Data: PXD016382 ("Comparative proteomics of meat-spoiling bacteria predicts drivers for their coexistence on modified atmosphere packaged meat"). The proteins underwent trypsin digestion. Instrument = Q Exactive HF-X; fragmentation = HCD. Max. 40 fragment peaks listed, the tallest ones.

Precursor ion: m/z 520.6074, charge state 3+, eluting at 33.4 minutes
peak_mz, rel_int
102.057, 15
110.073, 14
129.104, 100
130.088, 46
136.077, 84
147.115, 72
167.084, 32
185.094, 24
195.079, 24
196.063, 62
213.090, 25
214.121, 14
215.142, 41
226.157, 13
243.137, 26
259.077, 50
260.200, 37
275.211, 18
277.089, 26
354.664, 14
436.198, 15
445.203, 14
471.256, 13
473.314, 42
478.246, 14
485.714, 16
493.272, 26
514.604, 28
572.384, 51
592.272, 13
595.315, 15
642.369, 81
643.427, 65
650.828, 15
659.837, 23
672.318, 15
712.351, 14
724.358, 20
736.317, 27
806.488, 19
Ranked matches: {"EM(ox)PKDHYAVGGVLK": "90%"}
Modifications: oxidation on M2; Formula: C69H110N18O21S; Monoisotopic mass: 1558.7814 Da; Mass error: +12.2 ppm; Backbone bonds with an ion: 7 of 13; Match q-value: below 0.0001; From protein: Tautomerase (KII88_01000, A0AB35FWP9); Residues: 45-58; Neutral mass: 1558.800 Da; Stretches of unproven order: E1-M2, P3-H6, G10-V12
Interpreted peaks: a_1 (102.057); imm. H (110.073); y_1-H2O (129.104); y_1-NH3 (130.088); imm. Y (136.077); y_1 (147.115); b_2-CH4SO (213.090); int. VGG (214.121); int. PK (226.157); b_2-H2O (259.077); y_2 (260.200); b_2 (277.089); y_5 (473.314); int. PKDH (478.246); b_8-H2O++ (485.714); p-H2O+++ (514.604); y_6 (572.384); b_11-H2O++ (592.272); y_12++ (642.369); y_7 (643.427); int. PKDHYA (712.351); b_6-H2O (736.317); y_8 (806.488)